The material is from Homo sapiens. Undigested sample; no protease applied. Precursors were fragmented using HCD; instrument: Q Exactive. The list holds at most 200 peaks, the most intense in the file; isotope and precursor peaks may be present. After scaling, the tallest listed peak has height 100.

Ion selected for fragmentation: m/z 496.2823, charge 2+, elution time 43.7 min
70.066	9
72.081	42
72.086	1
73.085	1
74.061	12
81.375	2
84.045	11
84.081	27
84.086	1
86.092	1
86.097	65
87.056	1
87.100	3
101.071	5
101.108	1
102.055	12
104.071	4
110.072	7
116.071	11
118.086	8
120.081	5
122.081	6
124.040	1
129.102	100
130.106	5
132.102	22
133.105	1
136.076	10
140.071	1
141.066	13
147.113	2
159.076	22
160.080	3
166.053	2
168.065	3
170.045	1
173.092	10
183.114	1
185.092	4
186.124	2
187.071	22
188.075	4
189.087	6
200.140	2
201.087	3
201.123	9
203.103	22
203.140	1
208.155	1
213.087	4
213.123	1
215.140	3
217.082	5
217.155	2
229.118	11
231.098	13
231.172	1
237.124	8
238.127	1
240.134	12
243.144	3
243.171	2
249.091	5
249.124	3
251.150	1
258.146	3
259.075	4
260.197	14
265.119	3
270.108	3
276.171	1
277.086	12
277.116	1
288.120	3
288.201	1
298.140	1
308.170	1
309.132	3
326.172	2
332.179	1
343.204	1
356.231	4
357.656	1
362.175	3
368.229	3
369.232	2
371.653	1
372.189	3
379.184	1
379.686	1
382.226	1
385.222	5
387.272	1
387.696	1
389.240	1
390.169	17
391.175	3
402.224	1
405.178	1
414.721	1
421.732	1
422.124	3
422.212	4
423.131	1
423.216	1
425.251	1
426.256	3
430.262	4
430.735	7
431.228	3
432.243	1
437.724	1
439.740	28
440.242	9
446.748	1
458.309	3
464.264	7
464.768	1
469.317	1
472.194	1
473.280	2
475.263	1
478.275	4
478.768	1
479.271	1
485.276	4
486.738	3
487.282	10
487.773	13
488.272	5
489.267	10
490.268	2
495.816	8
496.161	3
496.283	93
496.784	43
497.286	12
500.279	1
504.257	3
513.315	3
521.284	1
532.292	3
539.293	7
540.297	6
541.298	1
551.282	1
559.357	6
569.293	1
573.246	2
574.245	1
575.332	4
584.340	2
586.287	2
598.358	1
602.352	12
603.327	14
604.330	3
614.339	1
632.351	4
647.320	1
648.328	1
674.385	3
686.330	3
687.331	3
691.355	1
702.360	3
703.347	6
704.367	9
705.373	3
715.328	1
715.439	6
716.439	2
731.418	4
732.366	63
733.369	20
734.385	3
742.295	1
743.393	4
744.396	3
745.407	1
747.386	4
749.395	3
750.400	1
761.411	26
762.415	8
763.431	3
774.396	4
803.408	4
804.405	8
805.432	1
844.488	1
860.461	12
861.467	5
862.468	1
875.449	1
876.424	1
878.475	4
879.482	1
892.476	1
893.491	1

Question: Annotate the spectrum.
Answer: y1 = 132.102; y2 = 260.197; y3 = 389.240; y6^2+ = 382.226; y7 = 892.476; y7^2+ = 446.748; b2 = 229.118; b3 = 385.222; b4 = 532.292; b5 = 603.327; b6 = 732.366; b7 = 860.461; b7^2+ = 430.735; y2-NH3 = 243.171; y7-NH3 = 875.449; b7-H2O^2+ = 421.732; a2 = 201.123; a5 = 575.332; precursor-H2O^2+ = 487.282; precursor-NH3^2+ = 487.773; precursor^2+ = 496.283; int(ERFA) = 504.257; immonium V = 72.081; immonium E-H2O = 84.045; immonium K-NH3 = 84.081; immonium L/I = 86.097; immonium K = 101.108; immonium E = 102.055; immonium F = 120.081; immonium V isotope = 73.085; immonium L/I isotope = 87.100; y1 isotope = 133.105; precursor-NH3^2+ isotope = 488.272; precursor^2+ isotope = 496.784; precursor^2+ 2nd isotope = 497.286; b5 isotope = 604.330; b6 isotope = 733.369; b7 isotope = 861.467; b7 2nd isotope = 862.468

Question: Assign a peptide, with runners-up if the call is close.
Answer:
1. VERFAEKL [very high, 99%]
Likely also present: GETYNGHLV, 2+, precursor 495.24. Ions: y1 = 118.086; b2 = 187.071; y2 = 231.172; b3 = 288.120; y3 = 368.229; y4 = 425.251; y5 = 539.293; y6 = 702.360; y7 = 803.408